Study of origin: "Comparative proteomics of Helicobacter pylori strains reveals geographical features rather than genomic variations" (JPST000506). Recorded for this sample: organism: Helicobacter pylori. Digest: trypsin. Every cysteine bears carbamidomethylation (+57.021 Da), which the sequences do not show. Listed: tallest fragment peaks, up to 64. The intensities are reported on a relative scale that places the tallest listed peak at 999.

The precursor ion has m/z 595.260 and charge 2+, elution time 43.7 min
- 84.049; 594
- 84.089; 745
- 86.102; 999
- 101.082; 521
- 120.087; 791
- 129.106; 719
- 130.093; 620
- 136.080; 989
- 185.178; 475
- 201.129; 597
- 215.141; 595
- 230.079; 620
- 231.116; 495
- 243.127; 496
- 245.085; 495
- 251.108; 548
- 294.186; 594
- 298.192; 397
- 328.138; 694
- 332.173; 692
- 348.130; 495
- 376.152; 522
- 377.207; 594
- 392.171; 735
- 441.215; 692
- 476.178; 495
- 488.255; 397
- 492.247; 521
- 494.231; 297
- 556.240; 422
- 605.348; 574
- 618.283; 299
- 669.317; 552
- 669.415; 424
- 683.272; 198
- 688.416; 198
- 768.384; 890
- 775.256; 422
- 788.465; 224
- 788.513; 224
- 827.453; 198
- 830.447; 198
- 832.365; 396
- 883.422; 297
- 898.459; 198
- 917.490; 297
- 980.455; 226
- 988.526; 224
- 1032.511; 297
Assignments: {"y2": 294.186, "y3": 441.215, "y4": 556.240, "y5": 669.317, "y6": 832.365, "y4-CH4SO": 492.247, "y6-CH4SO": 768.384, "y7-CH4SO": 883.422}
Peptide: GANDYIDM[Oxidation]FK
Certainty: 0.90
Modifications: oxidation on M8
Molecular formula: C52H76N12O18S
Calculated mass: 1188.5121 Da
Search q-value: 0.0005
Precursor neutral mass: 1188.505 Da
Residues the ladder does not order: G1-D4, F9-K10